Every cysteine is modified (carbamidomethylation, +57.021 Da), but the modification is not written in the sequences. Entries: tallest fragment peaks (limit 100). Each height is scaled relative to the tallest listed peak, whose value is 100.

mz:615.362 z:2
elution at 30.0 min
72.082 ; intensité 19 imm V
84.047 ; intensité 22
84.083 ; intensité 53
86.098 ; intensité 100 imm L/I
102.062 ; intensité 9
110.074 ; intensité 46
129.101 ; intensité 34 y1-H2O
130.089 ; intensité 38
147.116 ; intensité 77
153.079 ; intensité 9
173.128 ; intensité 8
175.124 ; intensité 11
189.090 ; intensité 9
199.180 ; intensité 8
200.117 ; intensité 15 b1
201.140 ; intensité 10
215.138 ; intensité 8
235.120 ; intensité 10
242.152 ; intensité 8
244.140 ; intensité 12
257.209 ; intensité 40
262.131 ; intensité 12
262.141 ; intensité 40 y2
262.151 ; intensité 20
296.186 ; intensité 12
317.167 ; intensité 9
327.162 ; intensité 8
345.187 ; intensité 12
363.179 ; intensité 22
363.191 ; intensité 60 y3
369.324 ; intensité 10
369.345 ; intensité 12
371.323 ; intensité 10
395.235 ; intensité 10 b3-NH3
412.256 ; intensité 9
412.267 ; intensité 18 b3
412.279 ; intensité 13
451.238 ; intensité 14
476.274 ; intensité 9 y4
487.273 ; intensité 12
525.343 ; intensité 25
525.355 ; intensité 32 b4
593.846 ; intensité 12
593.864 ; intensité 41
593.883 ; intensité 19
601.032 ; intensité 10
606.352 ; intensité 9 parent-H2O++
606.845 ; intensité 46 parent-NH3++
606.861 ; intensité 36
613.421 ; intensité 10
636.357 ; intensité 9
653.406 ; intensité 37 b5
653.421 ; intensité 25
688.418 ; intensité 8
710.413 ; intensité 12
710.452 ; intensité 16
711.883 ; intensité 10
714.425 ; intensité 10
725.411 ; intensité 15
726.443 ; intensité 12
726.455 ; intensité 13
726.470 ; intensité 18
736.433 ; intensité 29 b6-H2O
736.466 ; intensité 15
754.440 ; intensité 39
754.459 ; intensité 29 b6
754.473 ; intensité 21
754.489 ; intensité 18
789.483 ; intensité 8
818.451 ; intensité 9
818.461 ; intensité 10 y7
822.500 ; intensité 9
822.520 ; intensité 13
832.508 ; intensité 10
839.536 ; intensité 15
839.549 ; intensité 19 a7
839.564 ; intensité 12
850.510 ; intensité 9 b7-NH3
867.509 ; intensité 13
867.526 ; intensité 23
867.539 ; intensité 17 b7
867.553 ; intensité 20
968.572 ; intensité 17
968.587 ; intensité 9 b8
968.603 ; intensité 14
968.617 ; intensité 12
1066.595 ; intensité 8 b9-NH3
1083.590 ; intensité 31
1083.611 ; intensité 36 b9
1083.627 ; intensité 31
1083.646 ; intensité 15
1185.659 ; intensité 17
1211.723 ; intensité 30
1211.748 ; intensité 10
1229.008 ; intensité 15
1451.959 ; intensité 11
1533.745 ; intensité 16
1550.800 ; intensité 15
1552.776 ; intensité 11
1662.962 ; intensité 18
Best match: (+43.01)-RLVLQTITDK [leaning]
Measured neutral mass: 1228.709 Da

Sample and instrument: The sample comes from Streptomyces globisporus. Sample conditions: material: mycelium; setting: rhizosphere isolate of wild medicinal plants; medium: ISP-4 broth; time: 3 days growth; extract: intracellular proteins, tryptic digest. For digestion, trypsin was used. Instrument | TripleTOF 5600.